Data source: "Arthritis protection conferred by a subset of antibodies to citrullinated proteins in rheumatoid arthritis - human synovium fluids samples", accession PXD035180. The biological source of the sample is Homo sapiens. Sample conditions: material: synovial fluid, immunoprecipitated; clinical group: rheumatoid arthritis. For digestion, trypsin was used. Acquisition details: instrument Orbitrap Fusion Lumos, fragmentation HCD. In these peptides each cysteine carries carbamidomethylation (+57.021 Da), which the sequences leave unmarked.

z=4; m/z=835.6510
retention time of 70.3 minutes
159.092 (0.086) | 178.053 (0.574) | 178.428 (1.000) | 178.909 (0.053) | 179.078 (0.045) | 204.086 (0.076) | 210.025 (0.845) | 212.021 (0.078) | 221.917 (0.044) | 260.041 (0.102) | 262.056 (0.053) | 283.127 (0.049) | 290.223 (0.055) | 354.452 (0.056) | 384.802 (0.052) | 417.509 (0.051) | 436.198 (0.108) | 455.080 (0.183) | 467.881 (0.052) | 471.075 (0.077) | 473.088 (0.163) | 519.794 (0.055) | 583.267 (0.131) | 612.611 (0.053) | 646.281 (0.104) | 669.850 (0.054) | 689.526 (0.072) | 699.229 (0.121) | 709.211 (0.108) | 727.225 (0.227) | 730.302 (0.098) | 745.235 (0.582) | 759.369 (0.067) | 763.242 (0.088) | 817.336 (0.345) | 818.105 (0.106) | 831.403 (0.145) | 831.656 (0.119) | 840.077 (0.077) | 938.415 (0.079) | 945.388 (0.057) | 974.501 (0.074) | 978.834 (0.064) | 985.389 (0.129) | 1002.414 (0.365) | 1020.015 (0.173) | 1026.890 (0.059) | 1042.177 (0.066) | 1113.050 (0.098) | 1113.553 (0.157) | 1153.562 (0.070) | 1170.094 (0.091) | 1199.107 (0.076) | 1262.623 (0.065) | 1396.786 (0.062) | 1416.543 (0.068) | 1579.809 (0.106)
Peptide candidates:
#1 ESGPTTYKVTSTLTIKESDWLGQSM(+15.99)FTCR, 90%
Modifications: oxidation on M25
Molecular formula: C144H227N37O50S2
Precursor mass error: -1.5 ppm
Intensity explained: 28%
Backbone bonds with an ion: 10 of 28
Source protein: Immunoglobulin heavy constant mu (IGHM, P01871)
Peak annotations: {"1002.414": "y8", "817.336": "y6", "1020.015": "b19^2+", "1113.553": "b20^2+ iso1", "831.403": "p-NH3^4+", "583.267": "y4", "985.389": "y8-NH3", "831.656": "p-NH3^4+ iso1", "436.198": "y3", "1579.809": "b15", "1113.050": "b20^2+", "730.302": "y5", "159.092": "Imm-W", "938.415": "y8-CH4SO", "759.369": "y19^3+", "945.388": "y7"}